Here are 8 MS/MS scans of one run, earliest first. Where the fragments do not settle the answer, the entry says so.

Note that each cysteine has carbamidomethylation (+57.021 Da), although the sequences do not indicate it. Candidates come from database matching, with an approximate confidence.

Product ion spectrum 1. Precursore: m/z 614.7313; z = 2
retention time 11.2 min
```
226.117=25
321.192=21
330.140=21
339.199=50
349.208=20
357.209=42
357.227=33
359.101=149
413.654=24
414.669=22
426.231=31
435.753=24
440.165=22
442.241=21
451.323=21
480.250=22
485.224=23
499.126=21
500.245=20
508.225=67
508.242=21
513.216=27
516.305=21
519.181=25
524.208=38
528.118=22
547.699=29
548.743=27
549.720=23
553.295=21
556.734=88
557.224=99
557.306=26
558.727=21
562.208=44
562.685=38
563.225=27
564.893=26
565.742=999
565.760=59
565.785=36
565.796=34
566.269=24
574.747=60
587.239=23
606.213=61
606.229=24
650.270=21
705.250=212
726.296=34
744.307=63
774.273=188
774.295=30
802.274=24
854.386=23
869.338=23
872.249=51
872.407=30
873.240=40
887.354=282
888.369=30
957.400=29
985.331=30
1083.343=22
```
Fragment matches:
- y(3), 519.18
- y(5), 705.25
- y(6), 872.25
- y(7), 985.33
- y(8)^2+, 557.22
- b(3), 357.21
- b(4), 524.21
- y(6)-H3PO4, 774.27
- y(7)-H3PO4, 887.35
- y(8)-H3PO4^2+, 508.23
- b(2)-H2O, 226.12
- b(3)-H2O, 339.20
- b(4)-H3PO4, 426.23
- b(5)-H2O, 563.23
- prec-H3PO4^2+, 565.74
- prec-NH3^2+, 606.21
Sequence: DKLS[+79.9663]GEY[+79.9663]EK
ID confidence: high, 99%
Theoretical neutral mass: 1227.4462 Da; Error: +1.5 ppm; Cleavages seen: 5 of 8; Taxon: Homo sapiens

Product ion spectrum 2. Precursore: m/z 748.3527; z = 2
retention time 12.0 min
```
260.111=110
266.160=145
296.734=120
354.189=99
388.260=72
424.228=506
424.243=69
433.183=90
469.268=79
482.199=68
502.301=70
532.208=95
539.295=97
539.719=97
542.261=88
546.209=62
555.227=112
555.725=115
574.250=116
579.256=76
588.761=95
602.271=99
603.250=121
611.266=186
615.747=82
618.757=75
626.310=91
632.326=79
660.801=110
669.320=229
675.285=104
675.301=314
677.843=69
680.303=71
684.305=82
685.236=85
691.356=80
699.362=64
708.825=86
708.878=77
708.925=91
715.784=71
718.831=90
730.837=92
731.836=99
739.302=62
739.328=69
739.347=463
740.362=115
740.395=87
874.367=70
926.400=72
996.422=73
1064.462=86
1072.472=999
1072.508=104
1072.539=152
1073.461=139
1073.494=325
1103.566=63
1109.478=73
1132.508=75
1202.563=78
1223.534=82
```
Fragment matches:
- y(3), 388.26
- y(4), 502.30
- y(6), 874.37
- y(8), 1072.47
- y(10)^2+, 669.32
- b(4), 424.23
- b(7)^2+, 433.18
- b(10)^2+, 611.27
- b(11)^2+, 675.30
- y(10)-NH3^2+, 660.80
- b(9)-NH3^2+, 546.21
- b(10)-H2O^2+, 602.27
- prec-H3PO4^2+, 699.36
- prec-H2O^2+, 739.35
- int HK, 266.16
Sequence: ASHKPTY[+79.9663]ENLQK
ID confidence: high, 98%
Theoretical neutral mass: 1494.6868 Da; Error: +2.7 ppm; Cleavages seen: 8 of 11; Taxon: Homo sapiens

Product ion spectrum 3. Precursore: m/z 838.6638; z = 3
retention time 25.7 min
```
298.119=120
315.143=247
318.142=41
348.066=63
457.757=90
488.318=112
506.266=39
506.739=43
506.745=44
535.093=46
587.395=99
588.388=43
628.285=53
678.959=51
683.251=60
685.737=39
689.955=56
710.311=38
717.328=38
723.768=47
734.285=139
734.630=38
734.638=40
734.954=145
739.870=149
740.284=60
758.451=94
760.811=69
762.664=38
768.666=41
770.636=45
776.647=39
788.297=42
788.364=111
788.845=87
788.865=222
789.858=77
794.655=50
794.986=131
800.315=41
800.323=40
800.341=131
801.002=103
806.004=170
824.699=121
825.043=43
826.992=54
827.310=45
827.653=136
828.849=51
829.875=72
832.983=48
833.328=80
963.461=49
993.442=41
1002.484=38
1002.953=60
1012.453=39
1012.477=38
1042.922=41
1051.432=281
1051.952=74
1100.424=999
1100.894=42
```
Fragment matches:
- y(4), 488.32
- y(5), 587.40
- y(7), 758.45
- y(9), 1012.48
- y(9)^2+, 506.75
- y(18)^2+, 1100.42
- b(2), 315.14
- y(9)-H3PO4^2+, 457.76
- y(18)-H3PO4^2+, 1051.43
- b(2)-NH3, 298.12
- b(6)-NH3, 740.28
- prec-H3PO4^3+, 806.00
- prec-NH3^3+, 832.98
Sequence: WQPDTEEEY[+79.9663]EDS[+79.9663]SGNVVNKK
ID confidence: low, 40%
Runners-up: WQPDTEEEY[+79.9663]EDSS[+79.9663]GNVVNKK (very low, 35%); WQPDT[+79.9663]EEEYEDS[+79.9663]SGNVVNKK (very low, 5%); WQPDT[+79.9663]EEEYEDSS[+79.9663]GNVVNKK (very low, 5%)
Taxon: Homo sapiens

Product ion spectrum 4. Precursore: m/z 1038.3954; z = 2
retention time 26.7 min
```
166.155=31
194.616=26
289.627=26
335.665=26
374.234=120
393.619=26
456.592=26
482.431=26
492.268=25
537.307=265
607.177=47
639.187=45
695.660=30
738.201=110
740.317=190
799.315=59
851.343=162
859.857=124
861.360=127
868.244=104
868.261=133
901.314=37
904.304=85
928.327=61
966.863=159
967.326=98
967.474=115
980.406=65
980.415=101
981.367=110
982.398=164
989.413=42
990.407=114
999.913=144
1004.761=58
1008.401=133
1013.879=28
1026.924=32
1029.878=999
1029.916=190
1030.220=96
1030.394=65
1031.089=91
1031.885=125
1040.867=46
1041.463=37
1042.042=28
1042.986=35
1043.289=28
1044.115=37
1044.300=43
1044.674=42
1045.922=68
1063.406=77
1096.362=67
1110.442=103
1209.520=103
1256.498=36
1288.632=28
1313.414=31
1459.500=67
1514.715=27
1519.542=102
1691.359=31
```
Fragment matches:
- y(3), 374.23
- y(4), 537.31
- y(7), 980.42
- y(14)^2+, 859.86
- y(15)^2+, 981.37
- b(5), 639.19
- b(7), 868.26
- b(8), 967.33
- b(9), 1096.36
- y(14)-NH3^2+, 851.34
- prec-H3PO4^2+, 989.41
- prec-NH3^2+, 1029.88
- int AY[+79.9663]EY, 607.18
Sequence: NY[+79.9663]HSGNDVEAY[+79.9663]EYLNK
ID confidence: medium, 65%
Runners-up: NY[+79.9663]HSGNDVEAYEY[+79.9663]LNK (very low, 30%)
Taxon: Homo sapiens

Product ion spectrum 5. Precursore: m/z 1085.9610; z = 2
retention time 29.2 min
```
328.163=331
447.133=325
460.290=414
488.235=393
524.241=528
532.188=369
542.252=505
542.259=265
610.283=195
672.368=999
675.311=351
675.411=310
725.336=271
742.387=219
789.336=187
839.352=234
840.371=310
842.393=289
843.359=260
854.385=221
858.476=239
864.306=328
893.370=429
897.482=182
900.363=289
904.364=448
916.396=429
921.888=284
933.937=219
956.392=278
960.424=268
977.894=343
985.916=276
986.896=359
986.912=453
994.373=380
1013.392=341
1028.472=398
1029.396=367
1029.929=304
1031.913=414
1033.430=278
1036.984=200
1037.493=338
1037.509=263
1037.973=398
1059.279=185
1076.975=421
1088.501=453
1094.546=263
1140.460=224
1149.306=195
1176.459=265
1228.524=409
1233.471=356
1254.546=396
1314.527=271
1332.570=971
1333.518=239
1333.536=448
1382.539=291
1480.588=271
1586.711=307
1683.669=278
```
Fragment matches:
- y(4), 460.29
- y(6), 672.37
- y(7), 839.35
- y(15), 1683.67
- y(18)^2+, 985.92
- b(5), 488.24
- b(8), 789.34
- b(11), 1176.46
- b(12), 1233.47
- b(13), 1332.57
- y(9)-H3PO4, 897.48
- y(13)-NH3, 1480.59
- y(19)-H2O^2+, 1033.43
- b(9)-H2O, 900.36
- b(10)-H2O, 1029.40
- b(13)-H2O, 1314.53
- prec-H3PO4^2+, 1036.98
- prec-H3PO4^2+ 13C, 1037.49
Sequence: SIEGTADDEEEGVS[+79.9663]PDTAIR
ID confidence: fairly high, 90%
Theoretical neutral mass: 2169.8951 Da; Error: +5.7 ppm; Cleavages seen: 8 of 19; Taxon: Homo sapiens

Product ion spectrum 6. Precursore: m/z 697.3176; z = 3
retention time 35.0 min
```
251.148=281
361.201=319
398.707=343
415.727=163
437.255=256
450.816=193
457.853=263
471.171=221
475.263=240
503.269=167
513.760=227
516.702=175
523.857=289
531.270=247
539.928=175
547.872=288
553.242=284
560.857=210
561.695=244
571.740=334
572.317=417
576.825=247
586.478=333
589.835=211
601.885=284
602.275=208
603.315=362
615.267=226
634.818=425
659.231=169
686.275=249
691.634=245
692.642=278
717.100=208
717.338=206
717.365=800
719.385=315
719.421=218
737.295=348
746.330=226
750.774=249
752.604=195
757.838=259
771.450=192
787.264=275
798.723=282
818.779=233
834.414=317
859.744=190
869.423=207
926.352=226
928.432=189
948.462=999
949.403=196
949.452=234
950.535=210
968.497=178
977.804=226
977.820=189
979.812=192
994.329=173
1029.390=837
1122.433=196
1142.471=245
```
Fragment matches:
- y(4), 475.26
- y(5), 572.32
- y(6), 719.39
- y(7), 834.41
- y(8), 948.46
- y(9)^2+, 531.27
- b(5), 787.26
- b(7), 1029.39
- b(8), 1142.47
- b(8)^2+, 571.74
- b(10)^2+, 686.28
- b(15)-H2O^2+, 949.40
- prec-NH3^3+, 691.63
Sequence: RY[+79.9663]EEELEINDFPQTAR
ID confidence: fairly high, 90%
Theoretical neutral mass: 2088.9154 Da; Error: +7.5 ppm; Cleavages seen: 7 of 15; Taxon: Homo sapiens

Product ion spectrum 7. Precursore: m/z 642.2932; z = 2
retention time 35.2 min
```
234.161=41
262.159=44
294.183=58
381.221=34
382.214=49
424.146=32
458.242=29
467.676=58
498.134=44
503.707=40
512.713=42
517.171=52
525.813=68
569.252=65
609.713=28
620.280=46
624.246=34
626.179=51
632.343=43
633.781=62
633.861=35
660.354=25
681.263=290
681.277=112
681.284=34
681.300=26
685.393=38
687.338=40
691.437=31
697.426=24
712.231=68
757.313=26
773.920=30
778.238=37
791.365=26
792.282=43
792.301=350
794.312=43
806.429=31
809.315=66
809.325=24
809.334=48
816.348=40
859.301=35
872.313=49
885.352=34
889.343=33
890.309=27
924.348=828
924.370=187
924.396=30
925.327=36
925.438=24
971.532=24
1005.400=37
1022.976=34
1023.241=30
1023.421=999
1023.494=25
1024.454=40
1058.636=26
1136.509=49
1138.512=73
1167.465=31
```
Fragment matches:
- y(2), 294.18
- y(3), 381.22
- y(4), 624.25
- y(5), 681.26
- y(6), 809.33
- y(7), 924.35
- y(8), 1023.42
- y(9), 1136.51
- y(6)-NH3, 792.30
- y(8)-H2O, 1005.40
- y(8)-NH3^2+, 503.71
- b(7)-H2O, 885.35
- prec-NH3^2+, 633.78
Sequence: FLVDQGY[+79.9663]SFK
ID confidence: high, 98%
Theoretical neutral mass: 1282.5635 Da; Error: +6.5 ppm; Cleavages seen: 8 of 9; Taxon: Homo sapiens

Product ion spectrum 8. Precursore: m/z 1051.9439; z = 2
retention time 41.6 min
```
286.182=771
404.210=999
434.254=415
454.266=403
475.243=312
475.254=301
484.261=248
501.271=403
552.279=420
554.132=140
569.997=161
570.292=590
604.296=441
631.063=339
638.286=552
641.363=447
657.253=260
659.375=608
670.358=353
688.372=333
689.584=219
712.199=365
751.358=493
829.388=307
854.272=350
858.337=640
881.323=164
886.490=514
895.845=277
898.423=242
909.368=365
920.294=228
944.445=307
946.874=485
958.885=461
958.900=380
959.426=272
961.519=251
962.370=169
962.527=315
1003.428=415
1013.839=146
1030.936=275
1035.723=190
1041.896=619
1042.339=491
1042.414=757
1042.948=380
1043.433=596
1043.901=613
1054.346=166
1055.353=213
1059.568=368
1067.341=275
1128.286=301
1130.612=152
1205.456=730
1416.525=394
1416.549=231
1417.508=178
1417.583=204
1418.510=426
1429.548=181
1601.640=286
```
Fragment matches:
- y(3), 404.21
- y(4), 475.25
- y(5), 604.30
- y(6), 751.36
- y(7), 898.42
- y(10), 1416.53
- y(14)^2+, 909.37
- y(15)^2+, 958.89
- b(5), 501.27
- b(10), 1205.46
- b(6)-H2O, 570.29
- b(8)-H2O, 829.39
- prec-H2O^2+, 1042.95
- prec-NH3^2+, 1043.43
Sequence: SVVSQSVCDY[+79.9663]FFEAQEK
ID confidence: high, 98%
Theoretical neutral mass: 2101.8704 Da; Error: +1.4 ppm; Cleavages seen: 9 of 16; Taxon: Homo sapiens

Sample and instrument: Species of origin: Homo sapiens. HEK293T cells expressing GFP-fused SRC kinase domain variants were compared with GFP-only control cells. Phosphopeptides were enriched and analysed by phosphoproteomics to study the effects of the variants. Sample details: strain: HEK293T; material: cell lysate; extract: TiO2 phosphopeptide enrichment. Cleavage enzyme: trypsin.